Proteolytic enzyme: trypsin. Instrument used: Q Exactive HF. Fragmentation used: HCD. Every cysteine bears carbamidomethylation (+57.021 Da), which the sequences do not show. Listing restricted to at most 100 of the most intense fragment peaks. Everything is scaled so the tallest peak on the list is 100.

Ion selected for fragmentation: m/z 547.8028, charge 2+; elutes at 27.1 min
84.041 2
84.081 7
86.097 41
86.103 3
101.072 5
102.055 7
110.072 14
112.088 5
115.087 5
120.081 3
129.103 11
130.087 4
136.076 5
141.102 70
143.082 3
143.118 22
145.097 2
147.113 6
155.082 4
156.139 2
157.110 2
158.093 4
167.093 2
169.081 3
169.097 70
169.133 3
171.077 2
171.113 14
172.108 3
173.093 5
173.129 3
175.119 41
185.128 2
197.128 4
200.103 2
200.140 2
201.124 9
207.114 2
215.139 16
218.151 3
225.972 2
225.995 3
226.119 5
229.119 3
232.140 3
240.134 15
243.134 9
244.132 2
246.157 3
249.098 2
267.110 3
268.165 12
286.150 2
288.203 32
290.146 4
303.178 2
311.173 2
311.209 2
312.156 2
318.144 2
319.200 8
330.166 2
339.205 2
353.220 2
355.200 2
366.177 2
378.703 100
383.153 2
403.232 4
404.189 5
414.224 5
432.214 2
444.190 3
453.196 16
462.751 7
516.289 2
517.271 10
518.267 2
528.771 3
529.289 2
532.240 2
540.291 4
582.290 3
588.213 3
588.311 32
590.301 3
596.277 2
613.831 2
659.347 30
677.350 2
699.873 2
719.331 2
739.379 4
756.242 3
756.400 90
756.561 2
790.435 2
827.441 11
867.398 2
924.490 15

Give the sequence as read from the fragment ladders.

For the precursor at m/z 547.8028 in charge state 2+, the neutral mass is 1093.591 Da.

Series: y; read from: C-terminus; start: water plus a proton (19.018):
y1 175.119: +156.101 = R
y2 290.146: +115.027 = D
y3 404.189: +114.043 = N
y4 517.271: +113.082 = L/I
y5 588.311: +71.040 = A
y6 659.347: +71.036 = A
y7 756.400: +97.053 = P
y8 827.441: +71.041 = A
y9 924.490: +97.049 = P
Beyond the last y ion, up to the whole peptide (MH+): 170.11 = a gap (could be A + V, or G + L/I, in either order)

b ions in order from the N-terminus, measured from a proton (1.007):
b2 171.113: +170.106 = a gap (could be A + V, or G + L/I, in either order)
b3 268.165: +97.052 = P
b4 339.205: +71.040 = A

From these steps alone: [170.106]PAPAALNDR. Each L may be isoleucine.

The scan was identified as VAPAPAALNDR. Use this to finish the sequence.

- VA: calculated 170.106, observed 170.106
Peptide mass: 1093.588 Da (calculated).

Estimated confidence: 99%
Ion assignments:
  378.703 y7(2+)
  756.400 y7
  141.102 AP-CO internal
  169.097 AP internal
  86.097 immonium L/I
  175.119 y1
  588.311 y5
  659.347 y6
  143.118 a2
  240.134 APA internal
  924.490 y9
  171.113 b2
  268.165 b3
  827.441 y8
  517.271 y4
  462.751 y9(2+)
  112.088 immonium R-NH3
  404.189 y3
  115.087 AA-CO internal
  414.224 y8(2+)
  158.093 y1-NH3
  739.379 y7-NH3
  290.146 y2
  143.082 AA internal
  582.290 PAALND internal
  339.205 b4
  157.110 y1-H2O
  311.209 a4
  185.128 AL internal
  311.173 APAA internal
  353.220 PAAL internal